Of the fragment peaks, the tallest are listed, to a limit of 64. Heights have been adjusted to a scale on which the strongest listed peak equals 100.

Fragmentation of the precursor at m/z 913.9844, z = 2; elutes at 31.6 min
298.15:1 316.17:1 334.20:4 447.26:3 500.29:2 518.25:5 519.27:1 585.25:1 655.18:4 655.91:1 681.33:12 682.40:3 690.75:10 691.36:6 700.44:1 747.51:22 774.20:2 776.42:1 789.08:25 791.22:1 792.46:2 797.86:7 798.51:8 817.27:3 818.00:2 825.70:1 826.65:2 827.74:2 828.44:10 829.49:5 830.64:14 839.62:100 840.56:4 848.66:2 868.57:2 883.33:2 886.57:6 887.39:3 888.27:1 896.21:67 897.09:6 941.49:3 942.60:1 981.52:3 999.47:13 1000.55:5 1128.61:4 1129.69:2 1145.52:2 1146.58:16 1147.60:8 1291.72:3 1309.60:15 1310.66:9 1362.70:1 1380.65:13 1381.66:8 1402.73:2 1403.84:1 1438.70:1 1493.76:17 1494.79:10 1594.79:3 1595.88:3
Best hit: MLGSPVDSVLFYAITTL
Estimated confidence: almost certain
Modifications: none | Molecular formula: C85H135N17O25S | Calculated mass: 1825.9536 Da | Bonds covered: 8 of 16 | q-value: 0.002 | Protein match: Catenin beta-1 (CTNNB1, P35222) | Location: 243-259 | Organism: Homo sapiens | Neutral mass: 1825.954 Da | Order not fixed by the main ion series: M1-V6, D7-V9, T16-L17
Annotated peaks:
| m/z | ion |
|---|---|
| 334.20 | y3 |
| 447.26 | y4 |
| 518.25 | y5 |
| 681.33 | y6 |
| 828.44 | y7 |
| 941.49 | y8 |
| 585.25 | b6 |
| 886.57 | b9 |
| 999.47 | b10 |
| 1146.58 | b11 |
| 1309.60 | b12 |
| 1380.65 | b13 |
| 1493.76 | b14 |
| 1594.79 | b15 |
| 839.62 | y16-H2O++ |
| 981.52 | b10-H2O |
| 1128.61 | b11-H2O |
| 1291.72 | b12-H2O |
| 519.27 | y5 isotope |
| 829.49 | y7 isotope |
| 887.39 | b9 isotope |
| 942.60 | y8 isotope |
| 1000.55 | b10 isotope |
| 1129.69 | b11-H2O isotope |
| 1147.60 | b11 isotope |
| 1310.66 | b12 isotope |
| 1381.66 | b13 isotope |
| 1494.79 | b14 isotope |
| 1595.88 | b15 isotope |

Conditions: Sample species: Homo sapiens. Conditions of this sample: strain: HEK293T; material: cells, streptavidin pull-down of biotinylated proteins; genotype: BioID-CTNNB1 fusion, transient; treatment: biotin; dose: 50 µM biotin; time: 18 h biotin labelling; medium: DMEM with 10% fetal bovine serum. The proteins had been digested by trypsin. Setup: LTQ Orbitrap Velos, CID. Expect fragment mass errors of up to 0.5 m/z.